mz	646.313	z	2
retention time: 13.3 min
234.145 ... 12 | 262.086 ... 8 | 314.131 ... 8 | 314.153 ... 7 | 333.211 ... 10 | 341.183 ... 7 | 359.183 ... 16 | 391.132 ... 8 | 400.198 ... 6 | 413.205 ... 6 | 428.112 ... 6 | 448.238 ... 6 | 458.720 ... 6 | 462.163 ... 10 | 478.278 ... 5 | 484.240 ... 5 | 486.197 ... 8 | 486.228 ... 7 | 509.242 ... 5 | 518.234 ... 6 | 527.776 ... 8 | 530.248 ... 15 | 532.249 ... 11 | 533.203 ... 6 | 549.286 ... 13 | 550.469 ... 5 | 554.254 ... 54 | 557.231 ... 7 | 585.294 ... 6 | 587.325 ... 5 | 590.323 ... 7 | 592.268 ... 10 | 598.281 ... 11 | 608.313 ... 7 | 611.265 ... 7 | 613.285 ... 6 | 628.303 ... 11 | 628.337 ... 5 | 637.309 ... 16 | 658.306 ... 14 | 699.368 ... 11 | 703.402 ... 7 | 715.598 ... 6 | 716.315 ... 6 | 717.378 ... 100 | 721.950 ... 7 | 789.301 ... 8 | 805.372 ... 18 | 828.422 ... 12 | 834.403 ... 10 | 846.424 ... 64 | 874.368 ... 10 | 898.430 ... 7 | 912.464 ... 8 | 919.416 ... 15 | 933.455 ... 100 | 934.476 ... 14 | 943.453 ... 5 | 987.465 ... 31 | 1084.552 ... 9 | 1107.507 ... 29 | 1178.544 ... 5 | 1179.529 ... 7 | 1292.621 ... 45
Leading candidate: LAC[+71.0371]SEAPTDVSK (confidence 0.90)
Modifications: propionamide on C3
Molecular formula: C53H90N14O21S
Calculated monoisotopic mass: 1290.6126 Da
Matched intensity: 52%
Backbone bonds with an ion: 9 of 11
Ions assigned: 933.455 -> y9, 717.378 -> y7, 846.424 -> y8, 554.254 -> y10^2, 1107.507 -> y10, 637.309 -> precursor-18^2, 549.286 -> y5, 828.422 -> y8-18, 234.145 -> y2, 699.368 -> y7-18, 462.163 -> internal-AC[+71.0371]SE, 333.211 -> y3, 262.086 -> internal-C[+71.0371]S, 557.231 -> b5-18, 458.720 -> y9-17^2, 448.238 -> y4, 413.205 -> internal-PTDV, 1178.544 -> y11, 628.337 -> y6-18

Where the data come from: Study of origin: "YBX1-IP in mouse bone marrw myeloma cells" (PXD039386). Sample organism: Mus musculus. Enzymatic digestion was performed using trypsin. Instrument used: Q Exactive HF. Fragmentation used: CID.